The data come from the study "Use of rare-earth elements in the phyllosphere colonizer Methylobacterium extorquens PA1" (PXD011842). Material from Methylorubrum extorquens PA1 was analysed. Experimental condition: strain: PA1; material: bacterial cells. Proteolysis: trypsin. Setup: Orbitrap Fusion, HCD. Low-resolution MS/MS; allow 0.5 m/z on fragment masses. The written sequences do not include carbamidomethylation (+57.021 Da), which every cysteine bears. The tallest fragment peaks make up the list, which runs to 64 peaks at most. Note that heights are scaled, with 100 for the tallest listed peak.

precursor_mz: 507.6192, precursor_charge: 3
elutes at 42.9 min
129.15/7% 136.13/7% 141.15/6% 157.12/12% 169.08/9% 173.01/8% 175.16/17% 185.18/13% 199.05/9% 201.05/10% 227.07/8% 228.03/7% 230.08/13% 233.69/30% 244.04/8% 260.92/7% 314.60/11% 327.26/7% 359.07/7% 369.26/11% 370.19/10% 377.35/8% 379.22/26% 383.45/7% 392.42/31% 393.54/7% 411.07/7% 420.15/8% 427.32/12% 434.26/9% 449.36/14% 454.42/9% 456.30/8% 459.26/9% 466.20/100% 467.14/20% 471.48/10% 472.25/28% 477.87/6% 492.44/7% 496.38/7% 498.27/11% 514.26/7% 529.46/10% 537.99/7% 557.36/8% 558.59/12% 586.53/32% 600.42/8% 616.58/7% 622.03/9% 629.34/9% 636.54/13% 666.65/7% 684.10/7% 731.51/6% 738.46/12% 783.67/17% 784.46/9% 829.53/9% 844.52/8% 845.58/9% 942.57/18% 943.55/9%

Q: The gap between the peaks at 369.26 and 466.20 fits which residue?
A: The observed gap, 96.94, agrees with the residue mass of proline (P), 97.05.

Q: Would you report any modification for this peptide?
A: No, none to report.

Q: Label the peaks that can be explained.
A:
175.16: y1 +R
369.26: y3 +PP
185.18: y3(2+)
466.20: y4 +P
233.69: y4(2+)
636.54: y6 +GL
600.42: b6
942.57: b10
157.12: y1-18
434.26: b9-18(2+)
467.14: y4 iso1
943.55: b10 iso1

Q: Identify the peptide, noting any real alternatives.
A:
- LGGKEDLTAGLPPPR 0.99

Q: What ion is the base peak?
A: m/z 466.20 = y4; the last 4 residues (PPPR), charge 1+.

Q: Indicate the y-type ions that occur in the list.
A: y1, y3, y4 and y6.